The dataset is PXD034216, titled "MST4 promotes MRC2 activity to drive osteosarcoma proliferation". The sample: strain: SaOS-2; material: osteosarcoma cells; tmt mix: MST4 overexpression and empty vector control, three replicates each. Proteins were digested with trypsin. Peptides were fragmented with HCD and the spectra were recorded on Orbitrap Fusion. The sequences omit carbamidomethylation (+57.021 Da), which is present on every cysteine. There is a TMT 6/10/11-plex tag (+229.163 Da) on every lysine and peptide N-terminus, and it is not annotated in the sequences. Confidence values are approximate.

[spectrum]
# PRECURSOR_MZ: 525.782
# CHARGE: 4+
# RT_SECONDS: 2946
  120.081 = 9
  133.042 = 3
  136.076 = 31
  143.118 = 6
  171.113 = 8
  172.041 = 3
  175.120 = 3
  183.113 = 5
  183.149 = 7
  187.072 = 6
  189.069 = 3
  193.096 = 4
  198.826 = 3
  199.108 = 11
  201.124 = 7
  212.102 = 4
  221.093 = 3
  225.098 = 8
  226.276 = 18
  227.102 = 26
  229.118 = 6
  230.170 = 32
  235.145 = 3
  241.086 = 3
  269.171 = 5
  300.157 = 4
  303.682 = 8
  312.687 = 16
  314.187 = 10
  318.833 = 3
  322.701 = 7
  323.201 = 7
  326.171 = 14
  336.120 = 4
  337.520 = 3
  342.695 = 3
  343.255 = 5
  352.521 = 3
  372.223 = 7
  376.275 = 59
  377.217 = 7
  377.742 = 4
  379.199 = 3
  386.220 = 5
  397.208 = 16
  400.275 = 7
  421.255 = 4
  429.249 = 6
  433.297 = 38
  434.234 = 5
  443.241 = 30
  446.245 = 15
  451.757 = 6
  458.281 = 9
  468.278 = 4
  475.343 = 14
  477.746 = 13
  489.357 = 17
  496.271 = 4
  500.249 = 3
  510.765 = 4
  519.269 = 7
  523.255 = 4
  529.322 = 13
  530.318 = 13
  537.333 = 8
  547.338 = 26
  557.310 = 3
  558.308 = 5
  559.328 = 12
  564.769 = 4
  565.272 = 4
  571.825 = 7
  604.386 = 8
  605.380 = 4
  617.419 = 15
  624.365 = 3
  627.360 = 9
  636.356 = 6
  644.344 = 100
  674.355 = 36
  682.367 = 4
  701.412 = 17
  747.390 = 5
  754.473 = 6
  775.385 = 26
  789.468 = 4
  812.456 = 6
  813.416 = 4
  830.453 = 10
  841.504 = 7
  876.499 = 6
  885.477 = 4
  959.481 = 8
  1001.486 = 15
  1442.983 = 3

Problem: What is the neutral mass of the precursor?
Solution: Neutral mass: 2099.099 Da; formula: (m/z − 1.00728) × 4.

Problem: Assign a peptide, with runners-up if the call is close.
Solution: LDADMPEVAVEGPNGK 0.99

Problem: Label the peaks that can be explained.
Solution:
230.170  whole tag
300.157  int. EVA
314.187  y4-NH3^2
322.701  y4^2
326.171  int. PEV
342.695  y5-NH3^2
343.255  b1
376.275  y1
397.208  int. PEVA
433.297  y2
458.281  b2
529.322  b3
530.318  y3-NH3
547.338  y3
627.360  y4-NH3
644.344  b4
701.412  y5
747.390  a5
775.385  b5
812.456  y6-H2O
830.453  y6
1001.486  b7

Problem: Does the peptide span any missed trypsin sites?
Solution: No missed sites.

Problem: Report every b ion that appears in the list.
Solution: b1, b2, b3, b4, b5 and b7.